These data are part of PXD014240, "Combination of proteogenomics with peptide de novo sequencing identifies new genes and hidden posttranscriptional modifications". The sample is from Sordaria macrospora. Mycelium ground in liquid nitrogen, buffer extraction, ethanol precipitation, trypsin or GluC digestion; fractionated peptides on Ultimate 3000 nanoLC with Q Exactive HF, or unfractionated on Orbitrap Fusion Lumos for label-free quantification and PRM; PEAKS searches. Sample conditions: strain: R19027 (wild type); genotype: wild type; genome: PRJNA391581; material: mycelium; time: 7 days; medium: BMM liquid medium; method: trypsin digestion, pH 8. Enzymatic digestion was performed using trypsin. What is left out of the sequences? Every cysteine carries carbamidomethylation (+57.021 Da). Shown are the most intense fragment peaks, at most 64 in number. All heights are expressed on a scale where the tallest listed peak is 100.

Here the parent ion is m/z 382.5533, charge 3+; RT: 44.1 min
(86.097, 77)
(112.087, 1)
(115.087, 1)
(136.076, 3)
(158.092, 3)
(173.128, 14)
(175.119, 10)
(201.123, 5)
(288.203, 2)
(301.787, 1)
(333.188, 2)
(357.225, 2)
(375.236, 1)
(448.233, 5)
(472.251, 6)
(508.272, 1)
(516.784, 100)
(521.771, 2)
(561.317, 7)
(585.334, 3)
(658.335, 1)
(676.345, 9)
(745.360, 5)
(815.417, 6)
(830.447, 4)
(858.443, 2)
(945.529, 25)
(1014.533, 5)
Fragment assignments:
- y1 +R, 175.119
- y2 +I, 288.203
- y3 +C, 448.233
- y4 +I, 561.317
- y5 +D, 676.345
- y7 +LR, 945.529
- y8²⁺ +S, 516.784
- b2 +IS, 201.123
- b5 +LRD, 585.334
- b7 +IC, 858.443
- y1-NH3, 158.092
- y5-H2O, 658.335
- y6-NH3, 815.417
- y8-NH3²⁺, 508.272
- a2, 173.128
- int. SLR, 357.225
- int. SLRD, 472.251
- imm(L/I), 86.097
- imm(R-NH3), 112.087
Proposed sequence: ISLRDICIR
Match confidence: 0.99
Monoisotopic mass: 1144.6387 Da
Matched intensity: 92%
Cleavages seen: 7 of 8
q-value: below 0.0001
Order not shown by the fragments: L3-R4